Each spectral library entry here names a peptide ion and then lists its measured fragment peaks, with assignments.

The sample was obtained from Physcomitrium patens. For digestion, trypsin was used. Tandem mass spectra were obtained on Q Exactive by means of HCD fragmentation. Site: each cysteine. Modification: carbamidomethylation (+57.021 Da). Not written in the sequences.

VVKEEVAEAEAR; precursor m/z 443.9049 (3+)
[
m/z 101.0712 (I=14)
m/z 102.0552 (I=33) immonium E
m/z 110.0716 (I=24)
m/z 113.0627 (I=8)
m/z 120.0808 (I=26)
m/z 121.0779 (I=24)
m/z 129.1023 (I=53)
m/z 130.0863 (I=17)
m/z 131.0966 (I=30)
m/z 136.0759 (I=28)
m/z 137.0725 (I=14)
m/z 143.1177 (I=13)
m/z 147.1128 (I=23)
m/z 149.1069 (I=14)
m/z 155.0818 (I=12)
m/z 157.1336 (I=100)
m/z 171.1487 (I=27) a2
m/z 172.1083 (I=7)
m/z 173.0918 (I=8)
m/z 175.1208 (I=38) y1
m/z 179.1073 (I=23)
m/z 183.1492 (I=10)
m/z 185.1285 (I=29)
m/z 187.1437 (I=68)
m/z 199.1434 (I=10) b2
m/z 201.0860 (I=13)
m/z 203.1167 (I=10)
m/z 215.1388 (I=23)
m/z 219.0757 (I=28)
m/z 225.0984 (I=15)
m/z 229.1539 (I=8)
m/z 246.1564 (I=34) y2
m/z 247.1070 (I=9)
m/z 258.1451 (I=14)
m/z 276.1564 (I=9)
m/z 296.1360 (I=7)
m/z 338.1812 (I=8)
m/z 343.2339 (I=28)
m/z 351.1685 (I=7)
m/z 359.0287 (I=12)
m/z 372.2263 (I=9)
m/z 375.1979 (I=13) y3
m/z 387.1871 (I=8)
m/z 446.2361 (I=33) y4
m/z 458.2600 (I=8)
m/z 476.2276 (I=8)
m/z 493.7789 (I=14)
m/z 494.2697 (I=8)
m/z 529.3105 (I=9)
m/z 566.2843 (I=11) y10 2+
m/z 575.2800 (I=32) y5
m/z 585.3253 (I=14) b5
m/z 601.2603 (I=12)
m/z 608.2954 (I=8)
m/z 622.3684 (I=8)
m/z 624.2939 (I=12)
m/z 639.3563 (I=17)
m/z 646.3136 (I=20) y6
m/z 670.3909 (I=10)
m/z 671.3888 (I=31)
m/z 685.3293 (I=13)
m/z 701.3483 (I=55)
m/z 772.4007 (I=8)
m/z 1377.4163 (I=7)
]
Confidence: 99%

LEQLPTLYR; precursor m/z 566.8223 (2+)
[
m/z 101.0711 (I=35) immonium Q
m/z 110.0713 (I=11)
m/z 113.0622 (I=8)
m/z 120.0810 (I=38)
m/z 121.0777 (I=12)
m/z 136.0760 (I=16) immonium Y
m/z 145.1115 (I=9)
m/z 157.1331 (I=11)
m/z 175.1196 (I=10) y1
m/z 197.1289 (I=10)
m/z 201.1236 (I=13)
m/z 214.1549 (I=12)
m/z 215.1389 (I=52) a2
m/z 217.1331 (I=18)
m/z 218.7678 (I=8)
m/z 231.1489 (I=49)
m/z 240.0968 (I=11)
m/z 243.1334 (I=24) b2
m/z 244.1660 (I=10)
m/z 273.1224 (I=9)
m/z 288.3622 (I=9)
m/z 371.1925 (I=41) b3
m/z 450.9867 (I=9)
m/z 502.2757 (I=61)
m/z 551.2125 (I=14)
m/z 632.3372 (I=12) y5-NH3
m/z 649.3666 (I=100) y5
m/z 762.4466 (I=18) y6
m/z 884.9008 (I=11)
m/z 890.5015 (I=37) y7
m/z 1019.5416 (I=15) y8
]
Confidence: 99%

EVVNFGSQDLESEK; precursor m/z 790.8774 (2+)
[
m/z 102.0555 (I=9) a1
m/z 120.0809 (I=17) immonium F
m/z 136.0756 (I=12)
m/z 137.0722 (I=22)
m/z 147.1131 (I=10) y1
m/z 169.1339 (I=43)
m/z 175.1187 (I=19)
m/z 183.1128 (I=13)
m/z 183.1491 (I=74)
m/z 197.1284 (I=100)
m/z 201.1236 (I=63) a2
m/z 211.1078 (I=9) b2-H2O
m/z 211.1438 (I=30)
m/z 214.1191 (I=32)
m/z 229.1183 (I=59) b2
m/z 237.1025 (I=12)
m/z 244.1299 (I=8)
m/z 293.1253 (I=16)
m/z 294.1218 (I=28)
m/z 295.1191 (I=22)
m/z 298.1753 (I=24)
m/z 304.1605 (I=11)
m/z 310.1759 (I=14) b3-H2O
m/z 310.2091 (I=11)
m/z 355.1996 (I=12)
m/z 363.1861 (I=20) y3
m/z 365.1580 (I=19)
m/z 366.1561 (I=36)
m/z 397.2466 (I=12)
m/z 501.2176 (I=8)
m/z 535.2183 (I=8)
m/z 570.2642 (I=7) y10 2+
m/z 605.3098 (I=13) y5
m/z 610.3486 (I=7)
m/z 614.3210 (I=8)
m/z 668.3195 (I=8) y12-NH3 2+
m/z 678.3253 (I=16)
m/z 708.8409 (I=22)
m/z 731.8317 (I=13)
m/z 740.8380 (I=44)
m/z 758.3720 (I=12)
m/z 758.8753 (I=12)
m/z 786.3696 (I=9)
m/z 850.3711 (I=23)
m/z 862.2606 (I=8)
m/z 915.4205 (I=14)
m/z 935.4341 (I=17) y8
m/z 979.4116 (I=18)
m/z 992.4573 (I=49) y9
m/z 993.4291 (I=10)
m/z 1062.4512 (I=8)
m/z 1119.4988 (I=24)
m/z 1126.4880 (I=9)
m/z 1139.5322 (I=31) y10
m/z 1183.4885 (I=18)
m/z 1206.5481 (I=46)
m/z 1236.5320 (I=9) y11-NH3
m/z 1252.5135 (I=14)
m/z 1253.5634 (I=34) y11
m/z 1270.5360 (I=63)
m/z 1319.6061 (I=15)
m/z 1352.6250 (I=15) y12
m/z 1383.5973 (I=25)
m/z 1611.1693 (I=8)
]
Confidence: 99%

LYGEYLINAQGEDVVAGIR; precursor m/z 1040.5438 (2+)
[
m/z 136.0754 (I=39) immonium Y
m/z 175.1190 (I=19) y1
m/z 249.1600 (I=40) a2
m/z 253.4038 (I=21)
m/z 277.1549 (I=49) b2
m/z 323.6659 (I=24)
m/z 337.9944 (I=17)
m/z 345.2189 (I=24) y3
m/z 350.1338 (I=38) internal YGE
m/z 416.2601 (I=22) y4
m/z 418.1990 (I=19)
m/z 435.2253 (I=20) a4
m/z 463.2167 (I=44) b4
m/z 531.2825 (I=21)
m/z 576.3006 (I=27)
m/z 614.3997 (I=30) y6
m/z 626.2740 (I=21) b5
m/z 915.4838 (I=56) y9
m/z 984.4363 (I=24)
m/z 1026.5129 (I=30) y10-NH3
m/z 1043.5479 (I=51) y10
m/z 1114.5824 (I=57) y11
m/z 1228.6277 (I=100) y12
m/z 1341.7260 (I=85) y13
m/z 1342.7118 (I=42)
m/z 1749.3354 (I=23)
m/z 2105.7930 (I=22)
]
Confidence: 99%